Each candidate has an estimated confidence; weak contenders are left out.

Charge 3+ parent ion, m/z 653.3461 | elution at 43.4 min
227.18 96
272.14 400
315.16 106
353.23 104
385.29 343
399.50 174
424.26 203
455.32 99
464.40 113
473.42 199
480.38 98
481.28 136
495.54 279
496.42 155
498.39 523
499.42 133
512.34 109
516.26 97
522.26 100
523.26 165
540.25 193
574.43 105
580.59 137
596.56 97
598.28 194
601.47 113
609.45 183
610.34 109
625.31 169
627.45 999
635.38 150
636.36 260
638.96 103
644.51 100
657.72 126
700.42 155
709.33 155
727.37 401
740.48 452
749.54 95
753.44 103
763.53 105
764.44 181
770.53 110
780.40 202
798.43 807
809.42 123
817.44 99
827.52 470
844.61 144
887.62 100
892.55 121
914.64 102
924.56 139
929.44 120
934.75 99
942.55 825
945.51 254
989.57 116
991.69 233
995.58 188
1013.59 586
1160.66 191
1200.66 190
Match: (+57.02)-EQLAVEAFADSLELIPR
P(correct): 0.45
Runners-up: EQLAVE(+57.02)AFADSLELIPR - 0.15; E(+57.02)QLAVEAFADSLELIPR - 0.10
Precursor neutral mass: 1957.016 Da
Labelled peaks, taking the likeliest candidate: y2 (272.14), b2 (315.16), y3 (385.29), b8-H2O²⁺ (464.40), b8²⁺ (473.42), y4-H2O (480.38), b4-H2O or y4-NH3 (481.28), y4 (498.39), y4 M+1 (499.42), b5 (598.28), y5 (627.45), b6-H2O (709.33), b6 (727.37), y6 (740.48), b7-H2O (780.40), b7 (798.43), y7 (827.52), b16²⁺ (892.55), y8-H2O (924.56), y8 (942.55), b8 (945.51), y9 (1013.59), y10 (1160.66)

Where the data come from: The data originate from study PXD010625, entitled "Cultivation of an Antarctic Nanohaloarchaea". Sample conditions: run type: fraction series; organism: Candidatus Nanohaloarchaeum antarcticus with Halorubrum lacusprofundi (enrichment co-culture); material: cells (whole cell protein extract); extract: SDS-PAGE gel slice, in-gel trypsin digest; fraction: gel slice 52-95 kDa. Digestion enzyme: trypsin. For these measurements the instrument was Orbitrap Fusion Lumos. Fragments were measured at unit resolution, so match them within 0.5 m/z.